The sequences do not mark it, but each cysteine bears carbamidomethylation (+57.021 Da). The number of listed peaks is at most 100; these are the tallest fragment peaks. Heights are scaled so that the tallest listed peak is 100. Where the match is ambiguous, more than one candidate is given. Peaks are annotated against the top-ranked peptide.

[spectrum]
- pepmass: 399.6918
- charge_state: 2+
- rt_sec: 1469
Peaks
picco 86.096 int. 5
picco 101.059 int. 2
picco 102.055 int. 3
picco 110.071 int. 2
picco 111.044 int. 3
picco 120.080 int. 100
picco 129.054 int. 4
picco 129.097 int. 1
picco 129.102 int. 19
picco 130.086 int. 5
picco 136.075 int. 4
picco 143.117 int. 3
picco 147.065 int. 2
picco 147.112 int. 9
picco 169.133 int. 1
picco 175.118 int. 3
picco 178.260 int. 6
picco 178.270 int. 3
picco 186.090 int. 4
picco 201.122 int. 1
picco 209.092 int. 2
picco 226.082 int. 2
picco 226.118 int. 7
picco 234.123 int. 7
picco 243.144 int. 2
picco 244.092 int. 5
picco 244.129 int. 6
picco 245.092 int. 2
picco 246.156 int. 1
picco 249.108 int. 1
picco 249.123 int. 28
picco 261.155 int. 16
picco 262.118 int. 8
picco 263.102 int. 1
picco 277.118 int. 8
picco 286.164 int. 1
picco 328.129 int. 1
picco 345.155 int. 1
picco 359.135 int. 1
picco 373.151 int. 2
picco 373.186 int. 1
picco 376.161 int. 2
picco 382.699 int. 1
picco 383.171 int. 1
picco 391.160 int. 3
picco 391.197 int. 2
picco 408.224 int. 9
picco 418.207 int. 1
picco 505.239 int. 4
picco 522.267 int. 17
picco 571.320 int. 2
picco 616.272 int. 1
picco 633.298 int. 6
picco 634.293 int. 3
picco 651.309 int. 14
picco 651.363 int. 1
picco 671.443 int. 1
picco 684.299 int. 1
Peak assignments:
y3+ +GSN	277.118
y4+ +N	391.160
y6+ +FI	651.309
b3+ +FFI	408.224
b4+ +N	522.267
y4-H2O+	373.151
y6-H2O+	633.298
y6-NH3+	634.293
b4-NH3+	505.239
imm L/I	86.096
imm F	120.080
Assignment: FFINGSN (prob. 60%); something else (prob. 40%)

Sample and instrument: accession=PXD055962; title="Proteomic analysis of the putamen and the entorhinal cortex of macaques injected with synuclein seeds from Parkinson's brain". Protein cleavage by trypsin. MS2 spectra: HCD, acquired on Orbitrap Fusion Lumos.